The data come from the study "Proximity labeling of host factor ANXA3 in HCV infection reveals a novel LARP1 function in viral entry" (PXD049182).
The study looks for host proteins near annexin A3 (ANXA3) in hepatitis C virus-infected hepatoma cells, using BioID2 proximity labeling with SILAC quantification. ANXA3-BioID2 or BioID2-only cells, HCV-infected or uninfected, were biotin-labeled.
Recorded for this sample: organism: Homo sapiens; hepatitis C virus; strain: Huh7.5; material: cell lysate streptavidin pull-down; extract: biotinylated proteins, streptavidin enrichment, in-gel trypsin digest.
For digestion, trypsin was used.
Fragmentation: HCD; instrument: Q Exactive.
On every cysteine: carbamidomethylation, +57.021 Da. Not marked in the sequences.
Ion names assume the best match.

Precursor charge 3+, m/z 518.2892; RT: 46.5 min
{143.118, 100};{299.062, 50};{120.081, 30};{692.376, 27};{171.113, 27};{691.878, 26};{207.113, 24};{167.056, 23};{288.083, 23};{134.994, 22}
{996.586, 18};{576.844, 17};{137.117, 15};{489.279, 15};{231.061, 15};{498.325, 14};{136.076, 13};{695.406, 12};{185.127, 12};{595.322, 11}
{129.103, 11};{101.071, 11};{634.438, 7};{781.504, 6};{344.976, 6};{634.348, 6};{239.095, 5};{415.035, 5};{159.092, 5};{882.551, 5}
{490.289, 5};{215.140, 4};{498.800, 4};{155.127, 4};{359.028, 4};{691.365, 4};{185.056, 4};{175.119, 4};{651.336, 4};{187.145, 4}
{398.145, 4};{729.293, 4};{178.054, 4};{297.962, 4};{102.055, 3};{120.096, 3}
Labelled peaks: 185.127 y1; 498.325 y4; 634.438 y5; 781.504 y6; 882.551 y7; 996.586 y8; 498.800 y8²⁺; 576.844 y10²⁺; 691.878 y12²⁺; 171.113 b2; 634.348 b12²⁺; 490.289 y8-NH3²⁺; 143.118 a2; 187.145 int(LT-CO); 215.140 int(LT); 231.061 int(DD); 288.083 int(DDG); 120.081 imm. F; 692.376 y12²⁺ 13C
Match: AVDDGVNTFK[Label:13C(6)15N(2)]VLTR[Label:13C(6)15N(4)]
Certainty: confident
PTMs: a heavy SILAC label on K10 and a heavy SILAC label on R14
Molecular formula: C55[13C]12H111N13[15N]6O22
Precursor mass error: +5.3 ppm
Backbone bonds with an ion: 9 of 13
From protein: T-complex protein 1 subunit theta (CCT8, P50990)
Protein positions: 391-404
Stretches of unproven order: A1-V2, G5-V6, V11-L12